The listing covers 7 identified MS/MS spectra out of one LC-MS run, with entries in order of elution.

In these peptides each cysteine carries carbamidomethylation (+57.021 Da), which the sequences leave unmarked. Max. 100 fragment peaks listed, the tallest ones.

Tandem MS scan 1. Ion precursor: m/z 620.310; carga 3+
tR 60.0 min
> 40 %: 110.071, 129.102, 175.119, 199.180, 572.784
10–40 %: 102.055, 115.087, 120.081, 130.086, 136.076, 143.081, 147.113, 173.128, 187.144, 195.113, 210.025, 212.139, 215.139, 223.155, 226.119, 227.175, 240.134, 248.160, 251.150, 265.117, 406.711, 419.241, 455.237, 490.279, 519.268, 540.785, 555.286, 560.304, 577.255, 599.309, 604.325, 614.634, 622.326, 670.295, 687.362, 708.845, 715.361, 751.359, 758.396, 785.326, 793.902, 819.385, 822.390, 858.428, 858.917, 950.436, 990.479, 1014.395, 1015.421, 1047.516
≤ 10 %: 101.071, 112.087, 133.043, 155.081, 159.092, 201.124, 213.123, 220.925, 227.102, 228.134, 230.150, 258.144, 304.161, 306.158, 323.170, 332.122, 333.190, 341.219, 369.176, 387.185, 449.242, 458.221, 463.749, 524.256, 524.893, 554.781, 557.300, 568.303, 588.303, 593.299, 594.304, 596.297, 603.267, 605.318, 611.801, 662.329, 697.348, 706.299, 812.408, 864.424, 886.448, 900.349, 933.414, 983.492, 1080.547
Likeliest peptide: KEEKAEPPQAM[Oxidation]NALMR, very high
Assigned peaks: 175.119 [y(1)] | 572.784 [y(10)++] | 822.390 [y(7)] | 758.396 [y(7)-CH4SO] | 604.325 [y(5)] | 540.785 [y(10)-CH4SO++] | 715.361 [b(6)] | 240.134 [b(2)-H2O] | 519.268 [b(9)++] | 751.359 [y(6)] | 102.055 [Imm-E] | 687.362 [a(6)] | 614.634 [parent-NH3+++] | 406.711 [b(7)++] | 950.436 [y(8)] | 455.237 [b(8)++] | 419.241 [y(3)] | 1047.516 [y(9)] | 490.279 [y(4)] | 323.170 [int PPQ] | 101.071 [Imm-Q] | 812.408 [b(7)] | 258.144 [b(2)] | 458.221 [int EEKA] | 306.158 [y(2)] | 524.256 [y(9)++] | 554.781 [b(10)++] | 387.185 [b(3)] | 697.348 [b(6)-H2O] | 568.303 [b(5)-H2O] | 886.448 [y(8)-CH4SO] | 933.414 [y(8)-NH3] | 112.087 [Imm-R-NH3] | 230.150 [a(2)] | 369.176 [b(3)-H2O]

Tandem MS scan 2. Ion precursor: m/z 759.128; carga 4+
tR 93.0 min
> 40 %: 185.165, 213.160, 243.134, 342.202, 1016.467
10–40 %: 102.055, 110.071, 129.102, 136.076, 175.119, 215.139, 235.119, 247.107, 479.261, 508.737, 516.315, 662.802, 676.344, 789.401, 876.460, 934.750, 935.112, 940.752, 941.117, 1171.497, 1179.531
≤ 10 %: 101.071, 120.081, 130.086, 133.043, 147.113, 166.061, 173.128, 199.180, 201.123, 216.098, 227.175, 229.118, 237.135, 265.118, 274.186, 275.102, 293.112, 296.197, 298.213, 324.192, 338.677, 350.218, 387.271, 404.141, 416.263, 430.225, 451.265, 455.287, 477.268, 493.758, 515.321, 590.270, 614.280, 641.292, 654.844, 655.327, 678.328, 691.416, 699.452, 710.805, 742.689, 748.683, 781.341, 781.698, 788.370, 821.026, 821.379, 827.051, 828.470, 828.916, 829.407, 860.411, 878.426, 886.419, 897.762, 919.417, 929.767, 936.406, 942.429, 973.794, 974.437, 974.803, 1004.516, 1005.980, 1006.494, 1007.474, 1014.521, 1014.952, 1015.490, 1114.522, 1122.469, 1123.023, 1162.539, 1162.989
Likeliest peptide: LVEIVHPSQEEDRHSNASQSLCEIVR picked at isotope +1, high
Assigned peaks: 185.165 [a(2)] | 342.202 [b(3)] | 213.160 [b(2)] | 676.344 [y(5)] | 110.071 [Imm-H] | 876.460 [y(7)] | 175.119 [y(1)] | 479.261 [int EIVH] | 102.055 [Imm-E] | 516.315 [y(4)] | 324.192 [b(3)-H2O] | 101.071 [Imm-Q] | 827.051 [y(21)+++] | 387.271 [y(3)] | 1004.516 [y(8)] | 455.287 [b(4)] | 1123.023 [y(19)++] | 350.218 [int IVH] | 973.794 [y(25)+++] | 1162.539 [y(20)-H2O++] | 338.677 [y(5)++] | 274.186 [y(2)] | 1005.980 [b(18)-H2O++] | 828.916 [y(14)++] | 897.762 [y(23)+++] | 691.416 [b(6)] | 133.043 [Imm-C(cam)] | 942.429 [y(16)-NH3++] | 748.683 [b(20)+++] | 886.419 [y(15)++] | 493.758 [y(8)-H2O++] | 430.225 [y(7)-NH3++]

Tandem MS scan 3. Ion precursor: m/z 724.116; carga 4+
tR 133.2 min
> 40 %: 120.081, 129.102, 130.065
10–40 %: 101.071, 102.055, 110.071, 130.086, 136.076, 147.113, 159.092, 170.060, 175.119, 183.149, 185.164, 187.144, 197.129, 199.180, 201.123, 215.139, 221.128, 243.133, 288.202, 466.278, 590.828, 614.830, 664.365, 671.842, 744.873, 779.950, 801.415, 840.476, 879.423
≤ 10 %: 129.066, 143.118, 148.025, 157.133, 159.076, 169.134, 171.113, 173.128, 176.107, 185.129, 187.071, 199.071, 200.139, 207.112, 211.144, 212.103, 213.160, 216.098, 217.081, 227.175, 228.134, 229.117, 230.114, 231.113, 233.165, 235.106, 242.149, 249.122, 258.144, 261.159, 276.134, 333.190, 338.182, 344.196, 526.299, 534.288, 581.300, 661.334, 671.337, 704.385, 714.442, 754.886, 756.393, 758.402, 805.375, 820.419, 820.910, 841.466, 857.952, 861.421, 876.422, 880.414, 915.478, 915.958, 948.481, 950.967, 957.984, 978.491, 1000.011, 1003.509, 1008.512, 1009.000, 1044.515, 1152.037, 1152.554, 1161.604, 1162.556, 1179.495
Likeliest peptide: FTLTQSEADADILFNFSHFKDYRK, high
Assigned peaks: 120.081 [Imm-F] | 129.102 [y(1)-H2O] | 136.076 [Imm-Y] | 147.113 [y(1)] | 110.071 [Imm-H] | 744.873 [y(11)++] | 801.415 [y(12)++] | 466.278 [y(3)] | 101.071 [Imm-Q] | 130.086 [y(1)-NH3] | 102.055 [Imm-E] | 221.128 [a(2)] | 671.842 [y(10)++ 13C] | 857.952 [y(13)++] | 249.122 [b(2)] | 231.113 [b(2)-H2O] | 671.337 [y(10)++] | 1008.512 [y(16)++] | 915.478 [y(14)++] | 1152.037 [y(19)++] | 344.196 [b(3)-H2O] | 581.300 [y(4)] | 1179.495 [b(11)]

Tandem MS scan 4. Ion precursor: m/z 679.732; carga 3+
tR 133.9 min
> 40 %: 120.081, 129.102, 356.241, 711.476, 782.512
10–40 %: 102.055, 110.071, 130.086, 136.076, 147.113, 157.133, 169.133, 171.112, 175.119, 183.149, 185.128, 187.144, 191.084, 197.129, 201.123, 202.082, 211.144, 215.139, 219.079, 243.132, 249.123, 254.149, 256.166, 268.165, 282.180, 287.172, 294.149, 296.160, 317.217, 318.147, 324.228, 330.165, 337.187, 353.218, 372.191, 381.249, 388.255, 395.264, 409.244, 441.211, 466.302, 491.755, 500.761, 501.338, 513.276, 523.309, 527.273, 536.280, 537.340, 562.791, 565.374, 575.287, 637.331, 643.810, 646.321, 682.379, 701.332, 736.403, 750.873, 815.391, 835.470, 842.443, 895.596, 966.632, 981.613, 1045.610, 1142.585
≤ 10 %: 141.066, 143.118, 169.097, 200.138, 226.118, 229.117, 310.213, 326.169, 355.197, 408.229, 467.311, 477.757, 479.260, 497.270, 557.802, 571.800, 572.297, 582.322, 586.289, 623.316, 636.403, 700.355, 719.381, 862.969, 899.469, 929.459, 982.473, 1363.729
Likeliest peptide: AKEM[Oxidation]GLPVGTAAIAPIIAAVK, very high
Assigned peaks: 711.476 [y(7)] | 782.512 [y(8)] | 129.102 [y(1)-H2O] | 356.241 [y(7)++] | 466.302 [int PIIAA] | 895.596 [y(9)] | 646.321 [b(6)] | 491.755 [b(10)-H2O++] | 966.632 [y(10)] | 527.273 [b(11)-H2O++] | 147.113 [y(1)] | 388.255 [y(4)] | 395.264 [int IAPI] | 254.149 [int PVG] | 501.338 [y(5)] | 1142.585 [b(12)] | 372.191 [b(7)++] | 536.280 [b(11)++] | 318.147 [int M[Oxidation]GL] | 324.228 [int PII] | 256.166 [int AAI] | 130.086 [y(1)-NH3] | 842.443 [b(8)] | 268.165 [int GLP] | 317.217 [y(3)] | 282.180 [int IAP] | 562.791 [b(12)-H2O++] | 102.055 [Imm-E] | 500.761 [b(10)++] | 353.218 [int AIAP] | 835.470 [b(9)-CH4SO] | 572.297 [b(12)++ 13C] | 200.138 [b(2)] | 899.469 [b(9)] | 497.270 [int PVGTAA] | 582.322 [b(6)-CH4SO] | 355.197 [int PVGT] | 571.800 [b(12)++] | 310.213 [int LPV]

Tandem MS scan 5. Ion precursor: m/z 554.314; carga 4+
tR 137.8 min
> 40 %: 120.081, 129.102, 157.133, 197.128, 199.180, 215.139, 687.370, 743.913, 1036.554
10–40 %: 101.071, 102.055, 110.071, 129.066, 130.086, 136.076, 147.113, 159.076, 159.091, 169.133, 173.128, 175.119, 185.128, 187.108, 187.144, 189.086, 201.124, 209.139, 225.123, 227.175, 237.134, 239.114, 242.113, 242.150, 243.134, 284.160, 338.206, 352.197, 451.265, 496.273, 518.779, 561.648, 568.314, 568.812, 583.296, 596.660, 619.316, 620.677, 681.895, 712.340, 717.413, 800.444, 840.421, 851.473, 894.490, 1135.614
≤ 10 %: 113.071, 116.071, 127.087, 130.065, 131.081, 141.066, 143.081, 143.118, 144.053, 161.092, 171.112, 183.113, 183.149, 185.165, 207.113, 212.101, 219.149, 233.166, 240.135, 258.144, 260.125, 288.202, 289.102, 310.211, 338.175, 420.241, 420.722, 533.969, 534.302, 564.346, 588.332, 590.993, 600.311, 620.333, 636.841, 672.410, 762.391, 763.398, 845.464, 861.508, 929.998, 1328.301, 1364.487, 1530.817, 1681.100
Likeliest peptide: ELLASTILTHVPVKEFNFR, very high
Assigned peaks: 1036.554 [y(8)] | 215.139 [a(2)] | 120.081 [Imm-F] | 743.913 [y(12)++] | 197.128 [int VP] | 157.133 [int LA-CO] | 199.180 [int LL-CO] | 687.370 [y(11)++] | 243.134 [b(2)] | 110.071 [Imm-H] | 185.128 [int LA] | 102.055 [a(1)] | 227.175 [int LL] | 338.206 [b(3)-H2O] | 352.197 [int LTH] | 712.340 [y(5)] | 175.119 [y(1)] | 894.490 [y(15)++] | 237.134 [int HV] | 518.779 [y(8)++] | 800.444 [y(13)++] | 242.113 [int AST-H2O] | 169.133 [int VP-CO] | 596.660 [y(15)+++] | 583.296 [y(4)] | 451.265 [int LTHV] | 239.114 [int TH] | 225.123 [b(2)-H2O] | 159.076 [int AS] | 189.086 [int ST] | 840.421 [y(6)] | 568.812 [y(9)++ 13C] | 496.273 [y(12)+++] | 209.139 [int HV-CO] | 568.314 [y(9)++] | 1135.614 [y(9)] | 141.066 [int AS-H2O] | 929.998 [y(16)++] | 131.081 [int AS-CO] | 258.144 [int KE] | 161.092 [int ST-CO] | 534.302 [y(13)+++ 13C] | 636.841 [y(10)++] | 420.722 [y(6)++] | 533.969 [y(13)+++] | 620.333 [y(16)+++] | 240.135 [int KE-H2O] | 260.125 [int AST]

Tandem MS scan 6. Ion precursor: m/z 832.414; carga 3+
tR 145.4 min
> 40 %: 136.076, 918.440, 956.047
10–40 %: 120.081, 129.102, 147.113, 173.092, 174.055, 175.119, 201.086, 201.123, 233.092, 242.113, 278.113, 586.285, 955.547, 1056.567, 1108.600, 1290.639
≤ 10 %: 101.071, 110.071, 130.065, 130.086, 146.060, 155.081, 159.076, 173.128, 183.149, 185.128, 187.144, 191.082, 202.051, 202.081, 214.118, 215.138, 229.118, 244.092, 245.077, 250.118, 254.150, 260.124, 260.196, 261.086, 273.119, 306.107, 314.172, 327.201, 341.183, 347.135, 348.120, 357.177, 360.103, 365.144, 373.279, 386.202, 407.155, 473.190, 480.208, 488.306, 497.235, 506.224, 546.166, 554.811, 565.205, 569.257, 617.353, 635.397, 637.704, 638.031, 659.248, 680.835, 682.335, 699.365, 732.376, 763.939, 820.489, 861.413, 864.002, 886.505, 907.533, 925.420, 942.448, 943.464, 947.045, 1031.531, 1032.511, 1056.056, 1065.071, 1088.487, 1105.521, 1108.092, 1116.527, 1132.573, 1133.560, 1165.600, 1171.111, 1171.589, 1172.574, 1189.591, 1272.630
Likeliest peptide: AEISNAIDQYVTGTIGEDEDLIK picked at isotope +1, high
Assigned peaks: 136.076 [Imm-Y] | 918.440 [y(8)] | 201.086 [b(2)] | 147.113 [y(1)] | 173.092 [a(2)] | 586.285 [b(6)] | 1290.639 [y(12)] | 129.102 [y(1)-H2O] | 242.113 [int TGT-H2O] | 1031.531 [y(9)] | 1189.591 [y(11)] | 273.119 [int SNA] | 1171.589 [y(11)-H2O] | 407.155 [int DQY] | 260.196 [y(2)] | 732.376 [y(6)] | 130.086 [y(1)-NH3] | 861.413 [y(7)] | 314.172 [b(3)] | 1105.521 [b(10)] | 187.144 [y(3)++] | 1272.630 [y(12)-H2O] | 569.257 [b(6)-NH3] | 942.448 [b(9)] | 386.202 [int ISNA] | 617.353 [y(5)] | 488.306 [y(4)] | 373.279 [y(3)] | 1132.573 [y(10)] | 360.103 [int DED] | 699.365 [b(7)] | 357.177 [int IDQ] | 260.124 [int TGT] | 101.071 [Imm-Q] | 1172.574 [y(11)-NH3] | 682.335 [b(7)-NH3] | 497.235 [b(5)-H2O] | 473.190 [int DEDL] | 1088.487 [b(10)-NH3] | 506.224 [int DQYV] | 925.420 [b(9)-NH3]

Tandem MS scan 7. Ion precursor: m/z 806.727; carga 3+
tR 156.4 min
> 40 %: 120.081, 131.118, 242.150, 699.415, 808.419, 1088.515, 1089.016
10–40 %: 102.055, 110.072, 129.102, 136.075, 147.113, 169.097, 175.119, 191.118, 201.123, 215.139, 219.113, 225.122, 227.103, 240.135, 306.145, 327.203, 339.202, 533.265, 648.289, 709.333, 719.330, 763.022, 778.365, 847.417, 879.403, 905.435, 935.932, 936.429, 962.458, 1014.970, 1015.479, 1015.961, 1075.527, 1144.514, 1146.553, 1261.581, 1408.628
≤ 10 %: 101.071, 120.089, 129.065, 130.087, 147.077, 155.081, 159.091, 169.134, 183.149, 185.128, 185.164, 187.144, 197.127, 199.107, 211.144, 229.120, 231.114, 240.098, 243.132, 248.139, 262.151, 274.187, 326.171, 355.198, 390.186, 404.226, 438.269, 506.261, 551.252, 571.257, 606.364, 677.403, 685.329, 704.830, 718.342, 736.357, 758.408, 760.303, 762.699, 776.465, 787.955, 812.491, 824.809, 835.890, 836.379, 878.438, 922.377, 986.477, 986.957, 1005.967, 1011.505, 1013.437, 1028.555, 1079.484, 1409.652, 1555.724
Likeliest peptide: IQFGTLSDFFDALDKADETQR picked at isotope +1, high
Assigned peaks: 242.150 [b(2)] | 120.081 [Imm-F] | 1089.016 [y(19)++ 13C] | 1088.515 [y(19)++] | 879.403 [y(15)++] | 225.122 [b(2)-NH3] | 1015.479 [y(18)++ 13C] | 175.119 [y(1)] | 847.417 [y(7)] | 962.458 [y(8)] | 1146.553 [y(10)] | 719.330 [y(6)] | 936.429 [y(16)++ 13C] | 1014.970 [y(18)++] | 102.055 [Imm-E] | 533.265 [y(4)] | 778.365 [y(13)++] | 1261.581 [y(11)] | 306.145 [int FGT] | 648.289 [y(5)] | 935.932 [y(16)++] | 1075.527 [y(9)] | 101.071 [Imm-Q] | 1079.484 [y(19)-H2O++] | 404.226 [y(3)] | 835.890 [y(14)++] | 1555.724 [y(13)] | 1005.967 [y(18)-H2O++] | 986.477 [y(17)++] | 704.830 [y(12)++]

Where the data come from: The material is from Homo sapiens. Sample conditions: strain: primary erythroid progenitor (CFU-E) cells; material: whole cell lysate; clinical group: healthy donor; treatment: unstimulated, growth factor deprived; method: label-free LC-MS/MS, Q Exactive. Protease used: trypsin. Dissociation method: HCD.